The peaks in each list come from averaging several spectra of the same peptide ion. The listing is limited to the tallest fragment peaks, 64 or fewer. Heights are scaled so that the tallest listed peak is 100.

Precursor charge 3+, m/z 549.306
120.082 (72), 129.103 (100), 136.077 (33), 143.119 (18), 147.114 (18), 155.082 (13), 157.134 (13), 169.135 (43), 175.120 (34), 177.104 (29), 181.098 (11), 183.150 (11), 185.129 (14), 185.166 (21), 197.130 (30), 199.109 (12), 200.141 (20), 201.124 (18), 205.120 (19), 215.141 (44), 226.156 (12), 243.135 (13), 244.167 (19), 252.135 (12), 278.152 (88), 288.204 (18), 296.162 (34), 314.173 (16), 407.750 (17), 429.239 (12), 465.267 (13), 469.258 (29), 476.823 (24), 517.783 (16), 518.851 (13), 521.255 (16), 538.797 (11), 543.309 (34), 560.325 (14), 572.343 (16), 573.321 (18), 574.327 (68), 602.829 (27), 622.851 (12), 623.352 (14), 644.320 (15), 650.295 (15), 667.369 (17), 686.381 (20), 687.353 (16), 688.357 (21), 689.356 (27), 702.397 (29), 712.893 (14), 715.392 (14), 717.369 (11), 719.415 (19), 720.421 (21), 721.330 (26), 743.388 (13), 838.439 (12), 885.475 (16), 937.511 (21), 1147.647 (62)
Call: ELAKQFDVSRPSLR
Assignment confidence: 99%
Formula: C72H120N22O22
Protein match: Pyruvate dehydrogenase complex repressor (pdhR, P0ACL9)
Position in protein: 39-52
Organism: Escherichia coli
Order not shown by the fragments: E1-L2, V8-S12
Assigned peaks:
120.082,imm(F)
175.120,y1
215.141,a2
243.135,b2
288.204,y2
296.162,b3-H2O
314.173,b3
407.750,y7²⁺
465.267,y8²⁺
538.797,y9²⁺
543.309,precursor-H2O³⁺
602.829,y10²⁺
702.397,y12²⁺

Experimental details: The origin of the sample is Escherichia coli. The peptide ions were fragmented by HCD.